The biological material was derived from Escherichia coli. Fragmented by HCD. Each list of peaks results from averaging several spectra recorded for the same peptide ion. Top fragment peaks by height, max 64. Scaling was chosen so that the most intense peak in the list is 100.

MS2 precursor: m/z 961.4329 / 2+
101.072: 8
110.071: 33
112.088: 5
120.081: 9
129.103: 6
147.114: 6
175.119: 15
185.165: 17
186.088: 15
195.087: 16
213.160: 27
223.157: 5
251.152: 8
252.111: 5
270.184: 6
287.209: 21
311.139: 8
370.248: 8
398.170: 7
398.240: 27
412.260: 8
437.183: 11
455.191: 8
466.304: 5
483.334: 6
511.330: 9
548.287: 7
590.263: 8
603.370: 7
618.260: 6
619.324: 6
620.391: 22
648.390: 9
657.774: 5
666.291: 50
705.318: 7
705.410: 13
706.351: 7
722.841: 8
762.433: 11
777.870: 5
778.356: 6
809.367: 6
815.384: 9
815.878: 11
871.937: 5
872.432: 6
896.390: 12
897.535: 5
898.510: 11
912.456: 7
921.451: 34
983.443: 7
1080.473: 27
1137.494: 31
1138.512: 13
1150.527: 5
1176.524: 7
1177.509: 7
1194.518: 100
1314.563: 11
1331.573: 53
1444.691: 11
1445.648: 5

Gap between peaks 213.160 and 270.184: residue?
A gap of 57.024 fits glycine (G), residue mass 57.021.

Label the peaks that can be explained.
175.119 y(1)
548.287 y(5)
619.324 y(6)
706.351 y(7)
213.160 b(2)
270.184 b(3)
398.240 b(4)
511.330 b(5)
648.390 b(6)
705.410 b(7)
762.433 b(8)
185.165 a(2)
370.248 a(4)
483.334 a(5)
620.391 a(6)
912.456 prec-H3PO4++
252.111 int(HGG)
412.260 int(LGQL)
101.072 Q immonium
110.071 H immonium
112.088 R-NH3 immonium

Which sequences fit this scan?
VLGQLHGGPSSC[Phospho]SATGTNR
Confidence: 99%
Could also be: n/a

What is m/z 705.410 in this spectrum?
Peak m/z 705.410 -> b(7): the first 7 residues (VLGQLHG), charge 1+.

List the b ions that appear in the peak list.
b2, b3, b4, b5, b6, b7 and b8.

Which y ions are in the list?
y1, y5, y6 and y7.